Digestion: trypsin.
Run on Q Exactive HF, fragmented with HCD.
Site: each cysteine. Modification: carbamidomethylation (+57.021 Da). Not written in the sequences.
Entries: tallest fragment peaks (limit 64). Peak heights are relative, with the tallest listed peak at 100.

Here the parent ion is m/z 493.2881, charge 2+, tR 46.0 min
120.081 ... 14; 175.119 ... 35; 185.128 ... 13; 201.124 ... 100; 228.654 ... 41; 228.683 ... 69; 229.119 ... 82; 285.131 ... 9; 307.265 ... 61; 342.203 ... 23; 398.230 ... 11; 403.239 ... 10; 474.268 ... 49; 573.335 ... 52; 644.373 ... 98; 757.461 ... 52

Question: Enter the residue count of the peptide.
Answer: Number of residues: 9.

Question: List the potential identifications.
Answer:
- DLLAVAVER	99%

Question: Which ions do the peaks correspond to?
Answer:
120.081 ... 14 unassigned; 175.119 ... 35 y_1; 185.128 ... 13 int(LA); 201.124 ... 100 a_2; 228.654 ... 41 unassigned; 228.683 ... 69 unassigned; 229.119 ... 82 b_2; 285.131 ... 9 unassigned; 307.265 ... 61 unassigned; 342.203 ... 23 b_3; 398.230 ... 11 unassigned; 403.239 ... 10 unassigned; 474.268 ... 49 y_4; 573.335 ... 52 y_5; 644.373 ... 98 y_6; 757.461 ... 52 y_7